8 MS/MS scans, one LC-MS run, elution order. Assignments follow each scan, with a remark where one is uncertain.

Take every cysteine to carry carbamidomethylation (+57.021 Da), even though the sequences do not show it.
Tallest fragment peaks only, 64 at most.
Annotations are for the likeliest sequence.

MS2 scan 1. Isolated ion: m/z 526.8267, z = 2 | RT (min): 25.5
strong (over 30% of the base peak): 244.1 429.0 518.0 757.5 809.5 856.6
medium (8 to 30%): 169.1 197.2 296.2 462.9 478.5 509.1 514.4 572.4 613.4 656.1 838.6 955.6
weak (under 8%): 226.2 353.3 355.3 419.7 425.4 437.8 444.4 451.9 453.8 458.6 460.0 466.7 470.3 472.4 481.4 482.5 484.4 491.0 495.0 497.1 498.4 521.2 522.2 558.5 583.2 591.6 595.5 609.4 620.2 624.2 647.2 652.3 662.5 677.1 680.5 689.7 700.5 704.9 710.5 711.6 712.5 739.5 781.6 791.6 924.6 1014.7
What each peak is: no ion series assigned
Proposed sequence: unassigned

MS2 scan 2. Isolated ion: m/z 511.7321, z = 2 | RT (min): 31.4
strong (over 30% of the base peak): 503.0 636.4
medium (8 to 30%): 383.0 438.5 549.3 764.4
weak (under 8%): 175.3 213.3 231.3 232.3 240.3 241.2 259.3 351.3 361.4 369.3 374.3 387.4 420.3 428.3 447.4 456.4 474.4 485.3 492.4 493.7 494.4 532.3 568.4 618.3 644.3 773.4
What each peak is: no ion series assigned
Proposed sequence: unknown

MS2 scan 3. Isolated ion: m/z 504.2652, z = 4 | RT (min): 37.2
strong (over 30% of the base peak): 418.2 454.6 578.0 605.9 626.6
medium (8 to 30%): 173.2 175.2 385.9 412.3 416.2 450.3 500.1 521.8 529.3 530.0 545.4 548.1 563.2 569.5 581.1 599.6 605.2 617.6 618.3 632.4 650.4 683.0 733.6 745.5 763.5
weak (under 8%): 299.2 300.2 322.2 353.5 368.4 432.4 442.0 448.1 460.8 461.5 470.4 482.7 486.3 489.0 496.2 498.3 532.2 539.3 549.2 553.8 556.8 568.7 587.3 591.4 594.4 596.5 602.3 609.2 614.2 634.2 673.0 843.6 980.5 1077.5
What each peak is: no ion series assigned
Proposed sequence: unassigned

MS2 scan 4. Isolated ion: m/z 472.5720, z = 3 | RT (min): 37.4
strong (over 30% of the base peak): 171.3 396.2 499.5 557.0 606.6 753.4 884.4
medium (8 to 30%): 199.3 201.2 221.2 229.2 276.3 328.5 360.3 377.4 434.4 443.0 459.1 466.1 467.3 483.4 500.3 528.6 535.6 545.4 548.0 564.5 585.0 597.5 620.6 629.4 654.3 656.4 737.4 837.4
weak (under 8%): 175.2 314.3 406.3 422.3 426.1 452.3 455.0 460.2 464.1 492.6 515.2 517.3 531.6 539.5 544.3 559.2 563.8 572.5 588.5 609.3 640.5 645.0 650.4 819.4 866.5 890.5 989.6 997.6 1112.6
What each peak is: y4 (548.0) | b6 (656.4) | b6++ (328.5) | b7 (753.4) | b7++ (377.4) | b8++ (434.4) | b9++ (499.5) | y5-H2O (645.0) | b10++ or b5 (557.0)
Proposed sequence: QTLLTVPDEDER
Posterior probability: 30%
Lower-ranked matches: ESQDGTFSFIRK picked at isotope +1 - 10%
The evidence is split between these peptides.

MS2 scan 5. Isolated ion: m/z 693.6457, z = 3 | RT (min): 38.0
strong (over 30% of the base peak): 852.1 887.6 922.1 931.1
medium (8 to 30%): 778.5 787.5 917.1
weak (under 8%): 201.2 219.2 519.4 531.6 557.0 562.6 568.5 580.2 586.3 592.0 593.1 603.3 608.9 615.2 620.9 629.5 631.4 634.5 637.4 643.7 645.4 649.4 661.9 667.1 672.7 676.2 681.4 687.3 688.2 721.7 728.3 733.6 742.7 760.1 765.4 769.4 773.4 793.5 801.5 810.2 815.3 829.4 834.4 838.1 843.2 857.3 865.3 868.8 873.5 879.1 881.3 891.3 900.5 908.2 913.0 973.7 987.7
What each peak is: y2 (219.2) | b13++ (787.5) | b14++ (852.1) | b15++ (887.6) | b16++ (931.1) | y8-H2O (773.4) | b13-H2O++ (778.5) | b16-H2O++ (922.1)
Proposed sequence: NVRECCSRPETPSEASLS
Posterior probability: 85%

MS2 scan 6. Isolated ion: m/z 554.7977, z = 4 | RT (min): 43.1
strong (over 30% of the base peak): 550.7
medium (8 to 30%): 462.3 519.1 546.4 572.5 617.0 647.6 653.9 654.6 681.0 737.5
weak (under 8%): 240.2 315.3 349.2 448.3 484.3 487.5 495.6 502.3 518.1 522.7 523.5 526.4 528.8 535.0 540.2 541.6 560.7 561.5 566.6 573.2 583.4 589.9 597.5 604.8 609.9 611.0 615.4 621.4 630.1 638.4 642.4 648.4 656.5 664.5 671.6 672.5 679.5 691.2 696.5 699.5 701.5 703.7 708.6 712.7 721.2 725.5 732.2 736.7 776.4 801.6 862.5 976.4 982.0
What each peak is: no ion series assigned
Proposed sequence: unknown

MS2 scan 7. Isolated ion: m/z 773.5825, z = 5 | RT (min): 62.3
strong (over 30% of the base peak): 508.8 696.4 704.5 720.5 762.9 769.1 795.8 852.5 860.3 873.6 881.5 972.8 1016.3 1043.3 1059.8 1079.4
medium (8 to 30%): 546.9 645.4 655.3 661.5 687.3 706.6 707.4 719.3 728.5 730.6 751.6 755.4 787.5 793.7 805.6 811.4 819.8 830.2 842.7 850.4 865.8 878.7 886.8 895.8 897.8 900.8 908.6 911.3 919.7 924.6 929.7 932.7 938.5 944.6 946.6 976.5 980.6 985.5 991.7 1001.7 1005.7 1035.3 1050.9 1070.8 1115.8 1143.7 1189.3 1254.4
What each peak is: no ion series assigned
Proposed sequence: unknown

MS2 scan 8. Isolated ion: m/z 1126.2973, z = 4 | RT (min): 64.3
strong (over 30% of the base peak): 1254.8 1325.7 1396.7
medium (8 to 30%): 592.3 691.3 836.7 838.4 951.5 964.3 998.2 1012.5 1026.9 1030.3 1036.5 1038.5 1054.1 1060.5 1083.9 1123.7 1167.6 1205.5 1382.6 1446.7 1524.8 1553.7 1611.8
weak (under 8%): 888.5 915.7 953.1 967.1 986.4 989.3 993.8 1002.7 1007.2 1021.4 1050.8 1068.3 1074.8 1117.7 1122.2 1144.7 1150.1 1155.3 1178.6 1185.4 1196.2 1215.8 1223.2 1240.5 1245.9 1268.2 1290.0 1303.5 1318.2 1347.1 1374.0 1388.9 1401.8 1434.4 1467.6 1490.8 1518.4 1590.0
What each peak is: no ion series assigned
Proposed sequence: unknown

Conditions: Species: Pogona vitticeps. The study profiles transcriptome and proteome changes across the hibernation season in a reptile, the central bearded dragon. Brain, heart and skeletal muscle were taken from three male animals per time point; proteomics compared late hibernation with 2 months post-arousal using label-free quantification. enzyme=trypsin. Tandem mass spectra were obtained on Orbitrap Fusion Lumos. Low-resolution MS/MS; allow 0.5 m/z on fragment masses.